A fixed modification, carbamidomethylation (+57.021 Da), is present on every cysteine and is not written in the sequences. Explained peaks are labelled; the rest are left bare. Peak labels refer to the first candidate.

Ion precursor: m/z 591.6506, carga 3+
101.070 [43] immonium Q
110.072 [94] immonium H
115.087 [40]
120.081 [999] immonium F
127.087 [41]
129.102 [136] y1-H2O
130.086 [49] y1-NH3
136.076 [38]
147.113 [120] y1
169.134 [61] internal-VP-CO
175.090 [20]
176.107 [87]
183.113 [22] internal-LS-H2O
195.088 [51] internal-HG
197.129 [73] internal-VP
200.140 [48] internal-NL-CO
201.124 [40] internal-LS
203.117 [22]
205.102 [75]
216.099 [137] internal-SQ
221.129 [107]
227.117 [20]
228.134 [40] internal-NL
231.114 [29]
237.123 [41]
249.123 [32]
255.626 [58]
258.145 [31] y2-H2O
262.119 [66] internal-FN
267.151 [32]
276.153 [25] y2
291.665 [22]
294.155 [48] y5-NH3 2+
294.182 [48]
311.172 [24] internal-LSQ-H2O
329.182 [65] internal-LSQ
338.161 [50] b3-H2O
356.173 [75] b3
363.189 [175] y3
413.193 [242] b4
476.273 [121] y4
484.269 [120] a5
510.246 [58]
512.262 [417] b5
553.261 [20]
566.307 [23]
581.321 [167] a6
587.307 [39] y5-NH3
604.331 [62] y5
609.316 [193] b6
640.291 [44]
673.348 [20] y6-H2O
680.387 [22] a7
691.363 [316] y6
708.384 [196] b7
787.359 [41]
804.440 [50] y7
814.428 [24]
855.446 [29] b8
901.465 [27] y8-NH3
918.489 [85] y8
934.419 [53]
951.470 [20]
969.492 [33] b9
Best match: AFHGVPVFNLSQLSEK 99%
Theoretical neutral mass: 1771.9257 Da
Intensity explained: 82%
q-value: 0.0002
Order taken from the database: A1-H3

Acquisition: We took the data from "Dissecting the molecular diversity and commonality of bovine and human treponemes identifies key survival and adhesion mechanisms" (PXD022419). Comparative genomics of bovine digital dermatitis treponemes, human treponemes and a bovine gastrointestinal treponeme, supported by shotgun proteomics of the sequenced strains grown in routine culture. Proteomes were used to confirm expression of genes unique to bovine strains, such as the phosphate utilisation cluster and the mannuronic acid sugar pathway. Experimental condition: organism: Treponema pedis; material: cell pellet. For digestion, trypsin was used. Note that the instrument was Q Exactive.